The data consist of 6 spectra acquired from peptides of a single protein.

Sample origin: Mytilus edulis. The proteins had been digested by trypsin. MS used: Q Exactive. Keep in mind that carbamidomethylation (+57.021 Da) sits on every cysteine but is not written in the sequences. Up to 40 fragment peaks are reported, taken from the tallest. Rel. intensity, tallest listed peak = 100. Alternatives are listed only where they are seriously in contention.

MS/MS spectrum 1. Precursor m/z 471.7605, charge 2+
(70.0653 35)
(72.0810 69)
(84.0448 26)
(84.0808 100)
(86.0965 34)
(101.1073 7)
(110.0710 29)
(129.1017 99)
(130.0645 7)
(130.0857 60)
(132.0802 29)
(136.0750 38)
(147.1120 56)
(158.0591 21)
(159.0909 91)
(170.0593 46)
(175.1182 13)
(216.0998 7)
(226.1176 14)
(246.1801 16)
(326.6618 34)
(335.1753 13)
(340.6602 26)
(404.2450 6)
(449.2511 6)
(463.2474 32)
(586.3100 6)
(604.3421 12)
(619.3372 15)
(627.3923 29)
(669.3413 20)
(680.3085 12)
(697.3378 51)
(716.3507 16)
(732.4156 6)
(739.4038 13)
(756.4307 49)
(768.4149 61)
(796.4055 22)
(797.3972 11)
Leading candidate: WERPQVK
Reliability: 95%
Marked peaks: imm. P = 70.0653, imm. V = 72.0810, imm. E-18 = 84.0448, imm. K-17 = 84.0808, imm. K = 101.1073, y1-18 = 129.1017, y1-17 = 130.0857, y1 = 147.1120, imm. W = 159.0909, int. PQ = 226.1176, y2 = 246.1801, b5-17^2 = 340.6602, precursor-17^2 = 463.2474, y5 = 627.3923, a5 = 669.3413, b5-17 = 680.3085, b5 = 697.3378, y6-17 = 739.4038, y6 = 756.4307, a6 = 768.4149, b6 = 796.4055

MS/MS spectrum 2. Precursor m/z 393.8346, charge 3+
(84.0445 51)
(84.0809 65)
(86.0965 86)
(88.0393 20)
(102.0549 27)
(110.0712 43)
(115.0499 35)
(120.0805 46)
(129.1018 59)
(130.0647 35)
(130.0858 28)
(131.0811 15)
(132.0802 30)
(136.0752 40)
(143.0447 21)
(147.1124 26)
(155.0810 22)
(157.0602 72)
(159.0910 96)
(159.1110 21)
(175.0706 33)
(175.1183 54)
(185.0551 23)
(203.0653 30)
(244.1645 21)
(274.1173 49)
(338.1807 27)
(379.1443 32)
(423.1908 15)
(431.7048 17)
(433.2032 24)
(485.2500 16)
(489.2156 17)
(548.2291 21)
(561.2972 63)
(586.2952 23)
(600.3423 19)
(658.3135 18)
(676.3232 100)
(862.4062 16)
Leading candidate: SDDWDEREK
Reliability: 99%
Marked peaks: imm. E-18 = 84.0445, imm. K-17 = 84.0809, imm. D = 88.0393, imm. E = 102.0549, y1-18 = 129.1018, y1-17 = 130.0858, y1 = 147.1124, imm. W = 159.0910, a2 = 175.0706, b2-18 = 185.0551, b2 = 203.0653, y6-17^2 = 423.1908, y6^2 = 431.7048, y7^2 = 489.2156, y4 = 561.2972, y5-18 = 658.3135, y5 = 676.3232, y6 = 862.4062

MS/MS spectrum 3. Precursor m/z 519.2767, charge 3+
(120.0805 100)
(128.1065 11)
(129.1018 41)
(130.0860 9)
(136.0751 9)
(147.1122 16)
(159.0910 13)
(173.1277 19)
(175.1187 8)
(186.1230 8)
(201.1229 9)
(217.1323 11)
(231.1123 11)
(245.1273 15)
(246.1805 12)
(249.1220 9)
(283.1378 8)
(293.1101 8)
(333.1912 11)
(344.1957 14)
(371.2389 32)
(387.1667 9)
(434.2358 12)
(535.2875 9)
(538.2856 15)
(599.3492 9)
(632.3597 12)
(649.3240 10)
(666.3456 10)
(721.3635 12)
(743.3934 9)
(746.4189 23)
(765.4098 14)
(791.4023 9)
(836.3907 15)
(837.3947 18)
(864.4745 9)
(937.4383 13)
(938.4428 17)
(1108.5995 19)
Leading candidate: FDGKPFVVQYEVK
Reliability: 99%
Marked peaks: imm. F = 120.0805, y1-18 = 129.1018, y1-17 = 130.0860, imm. Y = 136.0751, y1 = 147.1122, y2 = 246.1805, int. PFV = 344.1957, y4 = 538.2856, y5 = 666.3456, y6 = 765.4098, b7 = 791.4023, y7 = 864.4745, y9 = 1108.5995
Probably co-isolated: VTDWTTWK (2+, m/z 518.76): b2 = 201.1229, y2 = 333.1912, y3 = 434.2358, y4 = 535.2875, y5 = 721.3635, y6 = 836.3907, y7 = 937.4383

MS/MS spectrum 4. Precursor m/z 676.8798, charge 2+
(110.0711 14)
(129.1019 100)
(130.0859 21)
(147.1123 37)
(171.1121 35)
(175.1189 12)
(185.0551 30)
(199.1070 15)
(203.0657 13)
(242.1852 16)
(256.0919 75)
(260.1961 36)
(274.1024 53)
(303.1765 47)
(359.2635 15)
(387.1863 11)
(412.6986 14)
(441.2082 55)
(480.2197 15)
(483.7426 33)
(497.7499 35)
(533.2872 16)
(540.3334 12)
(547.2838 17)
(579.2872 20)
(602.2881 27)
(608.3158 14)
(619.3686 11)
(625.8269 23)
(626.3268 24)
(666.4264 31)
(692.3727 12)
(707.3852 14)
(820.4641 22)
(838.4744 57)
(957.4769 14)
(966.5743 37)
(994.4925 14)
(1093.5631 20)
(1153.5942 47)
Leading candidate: DSALKGDHGLVLK
Reliability: 99%
Marked peaks: imm. H = 110.0711, y1-18 = 129.1019, y1-17 = 130.0859, y1 = 147.1123, int. GL = 171.1121, b2-18 = 185.0551, b2 = 203.0657, y2-18 = 242.1852, b3-18 = 256.0919, y2 = 260.1961, b3 = 274.1024, y3 = 359.2635, b4 = 387.1863, b8^2 = 412.6986, b9^2 = 441.2082, b10^2 = 497.7499, y10^2 = 540.3334, b11^2 = 547.2838, y12^2 = 619.3686, y6 = 666.4264, y8-18 = 820.4641, y8 = 838.4744, y9 = 966.5743, b10 = 994.4925, b11 = 1093.5631

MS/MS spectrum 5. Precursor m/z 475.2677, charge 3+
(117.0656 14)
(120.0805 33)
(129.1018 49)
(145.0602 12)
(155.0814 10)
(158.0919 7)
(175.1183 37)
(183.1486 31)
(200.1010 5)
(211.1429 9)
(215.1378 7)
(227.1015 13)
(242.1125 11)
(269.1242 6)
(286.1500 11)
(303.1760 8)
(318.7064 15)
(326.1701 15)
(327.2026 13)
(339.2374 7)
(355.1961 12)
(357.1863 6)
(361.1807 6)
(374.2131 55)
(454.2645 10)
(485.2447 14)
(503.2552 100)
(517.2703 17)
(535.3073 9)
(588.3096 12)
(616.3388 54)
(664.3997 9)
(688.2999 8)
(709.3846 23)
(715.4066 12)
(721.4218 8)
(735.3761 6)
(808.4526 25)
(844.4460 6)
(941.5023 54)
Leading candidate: SGPIKPEVLEAQR
Reliability: 99%
Marked peaks: a2 = 117.0656, b2 = 145.0602, int. GP = 155.0814, y1-17 = 158.0919, y1 = 175.1183, int. PI-28 = 183.1486, int. AQ = 200.1010, int. PI = 211.1429, int. PE = 227.1015, b3 = 242.1125, y2-17 = 286.1500, y2 = 303.1760, int. PEV = 326.1701, a4 = 327.2026, int. PIK = 339.2374, b4 = 355.1961, y3-17 = 357.1863, y3 = 374.2131, int. KPEV = 454.2645, y4-18 = 485.2447, y4 = 503.2552, y5 = 616.3388, int. PIKPEV = 664.3997, b7 = 709.3846, y6 = 715.4066, b8 = 808.4526, y7 = 844.4460, y8 = 941.5023

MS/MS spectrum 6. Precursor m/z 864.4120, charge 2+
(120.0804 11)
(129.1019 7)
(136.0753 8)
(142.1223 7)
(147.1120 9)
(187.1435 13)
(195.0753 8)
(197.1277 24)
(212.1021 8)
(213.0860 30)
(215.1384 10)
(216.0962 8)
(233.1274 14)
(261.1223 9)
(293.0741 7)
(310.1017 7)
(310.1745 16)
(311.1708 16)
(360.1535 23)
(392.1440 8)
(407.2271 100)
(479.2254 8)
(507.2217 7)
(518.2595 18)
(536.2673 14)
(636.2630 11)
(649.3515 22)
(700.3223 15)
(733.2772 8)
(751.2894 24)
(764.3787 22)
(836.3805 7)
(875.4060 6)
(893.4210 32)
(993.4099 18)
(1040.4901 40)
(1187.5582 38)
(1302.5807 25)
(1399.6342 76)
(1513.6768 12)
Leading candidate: ITNPDFFEDLEPYK
Reliability: 99%
Marked peaks: imm. F = 120.0804, y1-18 = 129.1019, imm. Y = 136.0753, y1 = 147.1120, a2 = 187.1435, b2-18 = 197.1277, int. NP = 212.1021, int. PD = 213.0860, b2 = 215.1384, int. TN = 216.0962, int. PY-28 = 233.1274, int. PY = 261.1223, y2 = 310.1745, b3-18 = 311.1708, int. PDF = 360.1535, int. FED = 392.1440, y3 = 407.2271, int. PDFF = 507.2217, y4-18 = 518.2595, y4 = 536.2673, int. PDFFE = 636.2630, y5 = 649.3515, y11^2 = 700.3223, int. PDFFED = 751.2894, y6 = 764.3787, y7-18 = 875.4060, y7 = 893.4210, y8 = 1040.4901, y9 = 1187.5582, y10 = 1302.5807, y11 = 1399.6342, y12 = 1513.6768

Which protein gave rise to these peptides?
CANX (MEDL_52461, A0A8S3U3S3).

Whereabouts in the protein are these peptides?
DSALKGDHGLVLK (122-134), FDGKPFVVQYEVK (152-164), SDDWDEREK (295-303), WERPQVK (380-386), ITNPDFFEDLEPYK (415-428), SGPIKPEVLEAQR (514-526).

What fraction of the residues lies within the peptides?
69 of its 605 residues (11%).